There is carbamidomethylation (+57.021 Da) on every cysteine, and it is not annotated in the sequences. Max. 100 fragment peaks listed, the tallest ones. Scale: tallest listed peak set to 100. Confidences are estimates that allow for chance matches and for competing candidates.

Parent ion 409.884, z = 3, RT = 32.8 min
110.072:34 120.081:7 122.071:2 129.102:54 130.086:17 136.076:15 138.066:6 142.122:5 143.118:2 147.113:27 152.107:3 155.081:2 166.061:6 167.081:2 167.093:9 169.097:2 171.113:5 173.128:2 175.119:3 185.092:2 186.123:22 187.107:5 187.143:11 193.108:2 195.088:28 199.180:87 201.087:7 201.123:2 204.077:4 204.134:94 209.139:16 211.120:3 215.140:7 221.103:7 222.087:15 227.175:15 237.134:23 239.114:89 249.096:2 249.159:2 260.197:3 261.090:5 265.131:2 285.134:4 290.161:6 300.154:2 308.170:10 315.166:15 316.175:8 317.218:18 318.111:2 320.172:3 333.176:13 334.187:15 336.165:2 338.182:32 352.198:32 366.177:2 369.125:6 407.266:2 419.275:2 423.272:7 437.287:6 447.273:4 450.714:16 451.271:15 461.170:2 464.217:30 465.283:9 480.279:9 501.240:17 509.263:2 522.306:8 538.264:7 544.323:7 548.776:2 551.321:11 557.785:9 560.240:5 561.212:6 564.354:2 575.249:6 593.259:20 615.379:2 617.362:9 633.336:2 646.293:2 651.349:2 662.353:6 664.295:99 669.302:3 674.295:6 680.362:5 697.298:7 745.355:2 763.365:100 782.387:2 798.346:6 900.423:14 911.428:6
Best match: ILTHVAEMQ[Deamidated]GK (prob. 99%)
Formula: C53H90N14O17S
Observed mass: 1226.630 Da
Order not fixed by the main ion series: none
Annotation: 110.07: Imm-H; 129.10: y1-H2O; 130.09: y1-NH3; 143.12: internal VA-CO; 147.11: y1; 167.09: y3++; 171.11: internal VA; 186.12: y2-H2O; 187.11: y2-NH3; 187.14: internal LT-CO; 199.18: a2; 201.09: internal AE; 204.13: y2; 209.14: internal HV-CO; 211.12: internal TH-CO; 215.14: internal LT; 221.10: internal TH-H2O; 227.18: b2; 237.13: internal HV; 239.11: internal TH; 261.09: internal EM; 300.15: internal VAE; 308.17: internal HVA; 315.17: y3-H2O; 318.11: internal MQ[Deamidated]G; 320.17: internal THV-H2O; 333.18: y3; 334.19: internal LTH-H2O; 338.18: internal THV; 352.20: internal LTH; 437.29: a4; 447.27: b4-H2O; 450.71: y8++; 461.17: internal AEMQ[Deamidated]; 464.22: y4; 465.28: b4; 501.24: y9++; 548.78: y10-H2O++; 557.79: y10++; 564.35: b5; 575.25: y5-H2O; 593.26: y5; 646.29: y6-H2O; 664.30: y6; 745.36: y7-H2O; 763.37: y7; 900.42: y8

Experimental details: Organism: Homo sapiens. The digest was prepared with trypsin. The fragmentation method was HCD.